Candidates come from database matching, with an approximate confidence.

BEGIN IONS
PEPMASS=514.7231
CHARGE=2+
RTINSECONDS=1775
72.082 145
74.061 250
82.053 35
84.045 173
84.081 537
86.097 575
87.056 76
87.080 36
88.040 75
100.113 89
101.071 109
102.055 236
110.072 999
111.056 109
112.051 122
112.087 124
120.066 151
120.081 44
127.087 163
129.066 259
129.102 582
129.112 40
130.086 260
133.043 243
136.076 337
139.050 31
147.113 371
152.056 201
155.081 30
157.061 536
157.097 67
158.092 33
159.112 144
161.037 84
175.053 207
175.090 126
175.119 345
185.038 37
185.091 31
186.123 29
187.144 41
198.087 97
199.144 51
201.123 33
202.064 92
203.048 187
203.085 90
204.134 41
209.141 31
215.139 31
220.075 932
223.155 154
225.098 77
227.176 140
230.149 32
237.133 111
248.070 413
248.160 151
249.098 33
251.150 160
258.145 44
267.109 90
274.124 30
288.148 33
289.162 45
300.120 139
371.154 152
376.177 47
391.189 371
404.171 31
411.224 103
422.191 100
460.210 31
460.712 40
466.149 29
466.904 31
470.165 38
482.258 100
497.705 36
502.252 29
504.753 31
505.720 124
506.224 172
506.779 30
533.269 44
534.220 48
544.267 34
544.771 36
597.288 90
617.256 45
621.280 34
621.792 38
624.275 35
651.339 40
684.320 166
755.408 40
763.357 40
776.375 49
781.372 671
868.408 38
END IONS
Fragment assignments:
| m/z | ion |
|---|---|
| 147.11 | y1 +K |
| 248.16 | y2 +T |
| 411.22 | y3 +Y |
| 482.26 | y4 +A |
| 597.29 | y5 +D |
| 684.32 | y6 +S |
| 781.37 | y7 +P |
| 391.19 | y7^2 |
| 868.41 | y8 +S |
| 248.07 | b2 +C(cam)S |
| 129.10 | y1-18 |
| 130.09 | y1-17 |
| 230.15 | y2-18 |
| 763.36 | y7-18 |
| 133.04 | a1 |
| 220.08 | a2 |
| 505.72 | prec-18^2 |
| 300.12 | int. PSD |
| 371.15 | int. PSDA |
| 534.22 | int. PSDAY |
| 74.06 | immonium T |
| 84.08 | immonium K-17 |
| 88.04 | immonium D |
| 136.08 | immonium Y |
Likeliest peptide: C(cam)SPSDAYTK
Certainty: very strong
Next best: n/a
Mods: carbamidomethylation on C1 | Formula: C42H65N11O17S | Matched intensity: 44% | Backbone bonds with an ion: 8 of 8 | Protein: Talin-1 (TLN1, Q9Y490) | Location: 1939-1947 | Observed mass: 1027.432 Da

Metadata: Organism(s): Homo sapiens. Experimental condition: material: peripheral blood mononuclear cell nuclear extract; treatment: none (nuclear proteome); extract: nuclear extract, FASP digest; method: label-free, UPS2 spike-in. Fragmentation by HCD.